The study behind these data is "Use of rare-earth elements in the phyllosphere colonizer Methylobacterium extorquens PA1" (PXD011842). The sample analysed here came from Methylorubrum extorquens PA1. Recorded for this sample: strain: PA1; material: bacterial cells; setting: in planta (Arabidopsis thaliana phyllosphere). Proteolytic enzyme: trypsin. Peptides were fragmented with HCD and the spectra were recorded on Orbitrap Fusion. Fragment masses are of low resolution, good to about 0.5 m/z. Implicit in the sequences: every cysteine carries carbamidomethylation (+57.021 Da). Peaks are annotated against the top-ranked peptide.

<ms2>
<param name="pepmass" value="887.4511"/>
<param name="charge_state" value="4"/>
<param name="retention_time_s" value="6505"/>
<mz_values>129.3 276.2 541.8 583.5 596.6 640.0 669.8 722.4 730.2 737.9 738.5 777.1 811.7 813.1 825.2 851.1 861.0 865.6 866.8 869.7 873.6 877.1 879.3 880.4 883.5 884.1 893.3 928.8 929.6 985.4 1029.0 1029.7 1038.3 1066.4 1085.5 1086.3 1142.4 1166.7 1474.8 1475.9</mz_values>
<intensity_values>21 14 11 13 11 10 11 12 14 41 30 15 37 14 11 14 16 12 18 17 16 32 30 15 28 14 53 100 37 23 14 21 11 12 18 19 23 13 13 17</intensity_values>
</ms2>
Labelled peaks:
640.0	y11++
1474.8	y13 +PV
737.9	y13++
811.7	y14++ +F
893.3	y15++ +Y
928.8	y16++ +A
985.4	y17++ +L
1142.4	y20++ +LNS
276.2	b2 +FK
1066.4	b10
583.5	b11++ +V
Candidates:
1) FKLGDGSDMDVVLNSLAYFPVATGEEFRDLLK - highly likely, 90%
Mods: none
Calculated monoisotopic mass: 3545.7752 Da
Precursor mass error: +0.0 ppm
Share of listed intensity explained: 40%
Backbone bonds with an ion: 10 of 31
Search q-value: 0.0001
Stretches of unproven order: F1-K2, L3-D10, L13-S15, P20-V21, A22-K32